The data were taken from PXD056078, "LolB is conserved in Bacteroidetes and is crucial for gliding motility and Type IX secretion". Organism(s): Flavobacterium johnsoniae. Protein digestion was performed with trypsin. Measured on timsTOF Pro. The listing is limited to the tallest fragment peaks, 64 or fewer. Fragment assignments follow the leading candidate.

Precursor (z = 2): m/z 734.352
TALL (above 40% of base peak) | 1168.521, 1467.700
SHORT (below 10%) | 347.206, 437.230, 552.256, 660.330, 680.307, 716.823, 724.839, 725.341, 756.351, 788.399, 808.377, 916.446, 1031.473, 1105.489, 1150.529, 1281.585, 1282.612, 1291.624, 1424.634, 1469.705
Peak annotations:
347.206	y3 +TAR
660.330	y6 +PTD
788.399	y7 +Q
916.446	y9 +GA
1031.473	y10 +N(deam)
1168.521	y11 +H
437.230	b3 +WLH
552.256	b4 +N(deam)
680.307	b6 +GA
808.377	b7 +Q
1150.529	y11-18
725.341	precursor-18^2
1467.700	precursor
Leading candidate: WLHN(deam)GAQPTDTAR
Match confidence: 99%
Alternative assignments: n/a
Chemical formula: C63H94N20O21 | Calculated mass: 1466.6902 Da | Source protein: Small ribosomal subunit protein bS16 (rpsP, A5FKD9) | Position in protein: 59-71 | Organism: Flavobacterium johnsoniae | Order not fixed by the main ion series: W1-L2, G5-A6, P8-D10, T11-R13